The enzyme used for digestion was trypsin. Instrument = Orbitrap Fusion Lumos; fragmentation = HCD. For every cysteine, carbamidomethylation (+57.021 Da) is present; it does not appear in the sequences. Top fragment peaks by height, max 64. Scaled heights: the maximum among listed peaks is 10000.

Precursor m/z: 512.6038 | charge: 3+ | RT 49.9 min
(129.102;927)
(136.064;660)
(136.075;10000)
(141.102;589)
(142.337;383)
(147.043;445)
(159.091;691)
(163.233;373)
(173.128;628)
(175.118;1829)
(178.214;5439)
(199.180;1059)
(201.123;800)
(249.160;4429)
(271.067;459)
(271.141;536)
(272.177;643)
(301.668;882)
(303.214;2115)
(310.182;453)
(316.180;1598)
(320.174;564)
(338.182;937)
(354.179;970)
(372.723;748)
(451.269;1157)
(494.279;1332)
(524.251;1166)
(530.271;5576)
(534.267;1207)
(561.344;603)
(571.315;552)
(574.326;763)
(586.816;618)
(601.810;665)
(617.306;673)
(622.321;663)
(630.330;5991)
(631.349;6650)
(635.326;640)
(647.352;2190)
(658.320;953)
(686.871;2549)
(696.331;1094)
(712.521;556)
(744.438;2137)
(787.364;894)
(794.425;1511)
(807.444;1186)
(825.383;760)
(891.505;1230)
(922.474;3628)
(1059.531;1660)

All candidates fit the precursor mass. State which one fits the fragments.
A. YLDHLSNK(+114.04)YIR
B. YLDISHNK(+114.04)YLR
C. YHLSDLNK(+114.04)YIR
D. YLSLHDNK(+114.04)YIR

The answer is D. Matched b and y ions per candidate: 5 for A, 5 for B, 4 for C and 9 for D.

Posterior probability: 0.99
Matched peaks: 136.08: immonium Y, 173.13: int. LS-CO, 175.12: y1, 201.12: int. LS, 249.16: a2, 320.17: int. SLH-H2O, 338.18: int. SLH, 451.27: y3, 530.27: y7(2+), 534.27: b8-H2O(2+), 586.82: y8(2+), 630.33: y9(2+), 686.87: y10(2+), 807.44: y5, 825.38: b7-H2O, 922.47: y6, 1059.53: y7